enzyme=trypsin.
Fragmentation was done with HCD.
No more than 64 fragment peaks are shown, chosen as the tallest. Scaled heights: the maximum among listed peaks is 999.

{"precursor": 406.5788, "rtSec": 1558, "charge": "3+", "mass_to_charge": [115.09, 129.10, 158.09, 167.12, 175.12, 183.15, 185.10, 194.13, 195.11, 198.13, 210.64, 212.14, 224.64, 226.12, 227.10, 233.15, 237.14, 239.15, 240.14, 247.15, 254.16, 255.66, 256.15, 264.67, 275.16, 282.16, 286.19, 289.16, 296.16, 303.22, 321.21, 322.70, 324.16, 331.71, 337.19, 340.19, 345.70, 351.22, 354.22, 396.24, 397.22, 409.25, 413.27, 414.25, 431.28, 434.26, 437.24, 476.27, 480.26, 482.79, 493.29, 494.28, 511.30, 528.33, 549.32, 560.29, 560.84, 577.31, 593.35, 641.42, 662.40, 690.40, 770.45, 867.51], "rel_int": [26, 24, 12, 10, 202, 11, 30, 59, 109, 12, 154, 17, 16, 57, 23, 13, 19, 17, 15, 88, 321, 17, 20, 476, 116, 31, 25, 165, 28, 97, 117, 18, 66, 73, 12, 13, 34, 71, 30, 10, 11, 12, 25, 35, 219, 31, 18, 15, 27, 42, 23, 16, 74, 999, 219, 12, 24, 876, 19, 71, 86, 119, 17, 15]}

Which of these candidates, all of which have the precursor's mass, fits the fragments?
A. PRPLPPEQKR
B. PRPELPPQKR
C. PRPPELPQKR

C (PRPPELPQKR).

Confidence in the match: 99%
Ions assigned:
- y1, 175.12
- y2, 303.22
- y3, 431.28
- y4, 528.33
- y4^2+, 264.67
- y5, 641.42
- y5^2+, 321.21
- y6, 770.45
- y7, 867.51
- y7^2+, 434.26
- y8^2+, 482.79
- y9^2+, 560.84
- b2, 254.16
- b3, 351.22
- b4^2+, 224.64
- b5, 577.31
- b5^2+, 289.16
- b6, 690.40
- b6^2+, 345.70
- y1-NH3, 158.09
- y2-NH3, 286.19
- y3-H2O, 413.27
- y3-NH3, 414.25
- y4-NH3, 511.30
- y4-NH3^2+, 256.15
- b2-NH3, 237.14
- b5-NH3, 560.29
- b6-NH3^2+, 337.19
- a5, 549.32
- a6, 662.40
- int(PP-CO), 167.12
- int(PP), 195.11
- int(PQ-CO), 198.13
- int(PQ), 226.12
- int(PE), 227.10
- int(PPE), 324.16
- int(PEL), 340.19
- int(PQK), 354.22
- int(PPEL), 437.24
- int(RPPE), 480.26